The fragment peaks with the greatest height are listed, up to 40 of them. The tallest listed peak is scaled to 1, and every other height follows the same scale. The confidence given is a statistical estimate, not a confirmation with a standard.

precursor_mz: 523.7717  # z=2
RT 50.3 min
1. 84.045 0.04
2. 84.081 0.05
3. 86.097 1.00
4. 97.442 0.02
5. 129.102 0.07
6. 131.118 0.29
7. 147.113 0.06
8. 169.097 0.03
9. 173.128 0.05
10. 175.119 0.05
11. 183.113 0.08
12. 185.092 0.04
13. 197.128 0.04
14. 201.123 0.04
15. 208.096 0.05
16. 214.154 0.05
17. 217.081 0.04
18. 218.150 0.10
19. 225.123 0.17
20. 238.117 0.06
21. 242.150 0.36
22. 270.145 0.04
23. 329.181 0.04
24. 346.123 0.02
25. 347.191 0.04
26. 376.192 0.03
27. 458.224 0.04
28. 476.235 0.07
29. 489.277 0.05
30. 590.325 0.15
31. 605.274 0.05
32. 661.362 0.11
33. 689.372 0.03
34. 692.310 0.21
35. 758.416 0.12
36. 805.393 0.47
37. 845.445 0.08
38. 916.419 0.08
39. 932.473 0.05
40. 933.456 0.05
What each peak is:
147.113,y(1)
218.150,y(2)
347.191,y(3)
476.235,y(4)
605.274,y(5)
692.310,y(6)
805.393,y(7)
933.456,y(8)
242.150,b(2)
129.102,y(1)-H2O
201.123,y(2)-NH3
329.181,y(3)-H2O
458.224,y(4)-H2O
916.419,y(8)-NH3
225.123,b(2)-NH3
214.154,a(2)
217.081,int(SE)
346.123,int(SEE)
84.045,imm. E-H2O
84.081,imm. K-NH3
86.097,imm. L/I
Possible sequences: {"LQLSEEEAK": 0.99}
Mods: none; Precursor error: -0.3 ppm; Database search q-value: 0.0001; Precursor neutral mass: 1045.529 Da

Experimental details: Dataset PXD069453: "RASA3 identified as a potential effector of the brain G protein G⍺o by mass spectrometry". Taxon: Mus musculus. The sample: material: whole brain lysate immunoprecipitate; treatment: anti-Gαo IP, GTPγS; dose: 100 µM nucleotide; extract: gel plug in-gel tryptic digest. Enzymatic digestion was performed using trypsin. MS instrument: Q Exactive Plus.